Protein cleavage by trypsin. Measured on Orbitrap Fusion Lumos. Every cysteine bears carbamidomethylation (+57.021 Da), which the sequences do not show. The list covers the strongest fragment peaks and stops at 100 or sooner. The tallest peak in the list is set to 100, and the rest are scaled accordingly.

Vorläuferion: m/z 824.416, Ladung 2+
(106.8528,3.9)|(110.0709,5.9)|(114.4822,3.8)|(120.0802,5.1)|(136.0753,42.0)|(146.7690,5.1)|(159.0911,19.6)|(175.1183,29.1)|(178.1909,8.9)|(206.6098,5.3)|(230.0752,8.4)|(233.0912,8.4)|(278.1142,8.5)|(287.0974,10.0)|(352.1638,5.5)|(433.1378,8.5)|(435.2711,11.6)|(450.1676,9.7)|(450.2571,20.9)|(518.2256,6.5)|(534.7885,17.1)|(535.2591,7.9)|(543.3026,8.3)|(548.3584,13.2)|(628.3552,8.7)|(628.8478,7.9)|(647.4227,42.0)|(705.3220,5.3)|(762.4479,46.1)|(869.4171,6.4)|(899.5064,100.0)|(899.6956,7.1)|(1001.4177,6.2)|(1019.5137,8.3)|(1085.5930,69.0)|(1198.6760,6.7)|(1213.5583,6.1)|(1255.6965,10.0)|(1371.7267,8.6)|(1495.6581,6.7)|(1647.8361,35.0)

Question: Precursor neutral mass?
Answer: 1646.817 Da; that is (m/z − 1.00728) times 2.

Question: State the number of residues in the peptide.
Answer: 13 residues long.

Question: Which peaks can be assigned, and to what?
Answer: [(175.1183, "y1 +R"), (435.2711, "y3 +FI"), (548.3584, "y4 +I"), (647.4227, "y5 +V"), (762.4479, "y6 +D"), (899.5064, "y7 +H"), (450.2571, "y7++"), (1085.5930, "y8 +W"), (543.3026, "y8++"), (1198.6760, "y9 +L"), (1255.6965, "y10 +G"), (628.3552, "y10++"), (278.1142, "b2 +YN"), (450.1676, "b4 +DG"), (1001.4177, "b8"), (1213.5583, "b10 +VI"), (534.7885, "y8-NH3++"), (433.1378, "b4-NH3"), (1647.8361, "parent"), (230.0752, "internal ND"), (287.0974, "internal NDG"), (352.1638, "internal HDV"), (110.0709, "imm. H"), (120.0802, "imm. F"), (136.0753, "imm. Y"), (159.0911, "imm. W")]

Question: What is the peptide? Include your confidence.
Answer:
  YNDGLWHDVIFIR: secure, 99%

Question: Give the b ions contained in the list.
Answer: b2, b4, b8 and b10.

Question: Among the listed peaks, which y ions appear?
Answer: y1, y3, y4, y5, y6, y7, y8, y9 and y10.

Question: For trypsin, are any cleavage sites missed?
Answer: Zero missed sites.

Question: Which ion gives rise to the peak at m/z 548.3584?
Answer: It is y4 at m/z 548.3584: the last 4 residues (IFIR), charge 1+.